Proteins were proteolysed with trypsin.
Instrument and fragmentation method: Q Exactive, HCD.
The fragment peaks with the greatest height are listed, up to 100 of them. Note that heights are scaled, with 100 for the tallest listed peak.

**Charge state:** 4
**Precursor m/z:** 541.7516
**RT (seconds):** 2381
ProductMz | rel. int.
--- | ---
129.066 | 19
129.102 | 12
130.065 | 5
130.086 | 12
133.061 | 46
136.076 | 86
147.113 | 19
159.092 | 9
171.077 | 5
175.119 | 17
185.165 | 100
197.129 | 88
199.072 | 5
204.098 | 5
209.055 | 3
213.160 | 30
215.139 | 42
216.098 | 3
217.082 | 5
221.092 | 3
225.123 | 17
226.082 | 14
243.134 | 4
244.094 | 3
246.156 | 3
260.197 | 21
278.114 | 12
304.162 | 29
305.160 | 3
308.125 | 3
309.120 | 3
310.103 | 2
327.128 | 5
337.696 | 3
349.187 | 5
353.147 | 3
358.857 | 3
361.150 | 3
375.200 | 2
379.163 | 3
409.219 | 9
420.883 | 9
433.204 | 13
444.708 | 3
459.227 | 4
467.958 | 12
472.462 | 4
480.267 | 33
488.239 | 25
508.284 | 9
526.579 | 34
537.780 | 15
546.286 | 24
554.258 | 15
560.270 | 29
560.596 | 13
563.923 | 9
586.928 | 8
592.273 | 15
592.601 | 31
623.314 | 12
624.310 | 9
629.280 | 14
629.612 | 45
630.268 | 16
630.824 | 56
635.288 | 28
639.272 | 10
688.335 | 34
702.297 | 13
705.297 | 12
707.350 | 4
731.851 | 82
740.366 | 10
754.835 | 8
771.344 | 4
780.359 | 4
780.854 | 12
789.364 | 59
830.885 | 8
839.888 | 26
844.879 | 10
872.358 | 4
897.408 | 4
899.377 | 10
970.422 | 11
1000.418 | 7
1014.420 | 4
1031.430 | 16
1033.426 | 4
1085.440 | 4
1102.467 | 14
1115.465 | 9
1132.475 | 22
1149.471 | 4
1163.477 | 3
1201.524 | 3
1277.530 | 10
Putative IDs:
#1 EIENTDSDWDREKLEER (0.99)
PTMs: none
Precursor error: +2.6 ppm
Share of listed intensity explained: 36%
Bond coverage: 13 of 16
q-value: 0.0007
Explained peaks: 175.119 is y1, 304.162 is y2, 433.204 is y3, 546.286 is y4, 337.696 is y5 2+, 480.267 is y7 2+, 537.780 is y8 2+, 358.857 is y8 3+, 630.824 is y9 2+, 420.883 is y9 3+, 688.335 is y10 2+, 459.227 is y10 3+, 731.851 is y11 2+, 488.239 is y11 3+, 789.364 is y12 2+, 526.579 is y12 3+, 839.888 is y13 2+, 243.134 is b2, 702.297 is b6, 780.359 is y12-H2O 2+, 780.854 is y12-NH3 2+, 830.885 is y13-H2O 2+, 225.123 is b2-H2O, 215.139 is a2, 159.092 is imm W